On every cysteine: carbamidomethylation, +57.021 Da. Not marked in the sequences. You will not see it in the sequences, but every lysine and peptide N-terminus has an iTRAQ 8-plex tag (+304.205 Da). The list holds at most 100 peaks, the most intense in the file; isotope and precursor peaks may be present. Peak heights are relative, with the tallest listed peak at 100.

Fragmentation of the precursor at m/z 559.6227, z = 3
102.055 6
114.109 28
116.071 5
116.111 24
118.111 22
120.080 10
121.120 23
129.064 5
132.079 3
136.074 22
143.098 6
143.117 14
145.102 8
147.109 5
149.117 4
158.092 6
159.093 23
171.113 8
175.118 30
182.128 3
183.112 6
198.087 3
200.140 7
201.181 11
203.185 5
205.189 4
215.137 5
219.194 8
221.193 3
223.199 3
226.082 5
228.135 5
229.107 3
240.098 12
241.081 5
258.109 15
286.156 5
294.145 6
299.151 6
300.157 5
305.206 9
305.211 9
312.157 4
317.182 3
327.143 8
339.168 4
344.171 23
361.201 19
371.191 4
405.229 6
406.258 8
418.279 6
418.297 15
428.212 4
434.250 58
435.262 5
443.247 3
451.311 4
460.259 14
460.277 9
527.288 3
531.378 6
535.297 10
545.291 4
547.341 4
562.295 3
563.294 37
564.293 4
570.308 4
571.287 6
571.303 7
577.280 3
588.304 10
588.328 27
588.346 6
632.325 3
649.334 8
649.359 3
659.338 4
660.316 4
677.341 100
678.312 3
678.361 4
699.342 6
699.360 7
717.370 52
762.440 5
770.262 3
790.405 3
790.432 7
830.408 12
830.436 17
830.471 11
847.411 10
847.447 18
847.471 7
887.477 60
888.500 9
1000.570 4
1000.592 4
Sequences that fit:
  EENLGLEQVWR, 90%
PTMs: only the fixed ones; Share of listed intensity explained: 70%; Bonds covered: 10 of 10; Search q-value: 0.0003; Protein match: Lysosomal alpha-mannosidase (MAN2B1, O46432); Stretches of unproven order: none
Fragment ions:
- 175.118: y1
- 361.201: y2
- 460.259: y3
- 588.328: y4
- 717.370: y5
- 830.436: y6
- 887.477: y7
- 1000.570: y8
- 434.250: b1
- 563.294: b2
- 677.341: b3
- 790.432: b4
- 847.447: b5
- 158.092: y1-NH3
- 344.171: y2-NH3
- 443.247: y3-NH3
- 571.303: y4-NH3
- 286.156: y4-NH3 2+
- 699.360: y5-H2O
- 545.291: b2-H2O
- 659.338: b3-H2O
- 660.316: b3-NH3
- 830.408: b5-NH3
- 406.258: a1
- 535.297: a2
- 649.334: a3
- 143.117: int. LG-CO
- 171.113: int. LG
- 200.140: int. NL-CO
- 228.135: int. NL
- 240.098: int. EQ-H2O
- 258.109: int. EQ
- 300.157: int. GLE
- 371.191: int. LEQ
- 428.212: int. GLEQ
- 102.055: immonium E
- 159.093: immonium W
- 305.211: whole tag
- 114.109: tag reporter
- 116.111: tag reporter
- 118.111: tag reporter
- 121.120: tag reporter
- 564.293: b2 isotope

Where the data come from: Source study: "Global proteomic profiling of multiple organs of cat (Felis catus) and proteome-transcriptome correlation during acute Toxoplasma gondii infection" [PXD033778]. The sample comes from Felis catus. Proteolysis: trypsin. Instrument for these spectra: TripleTOF 5600.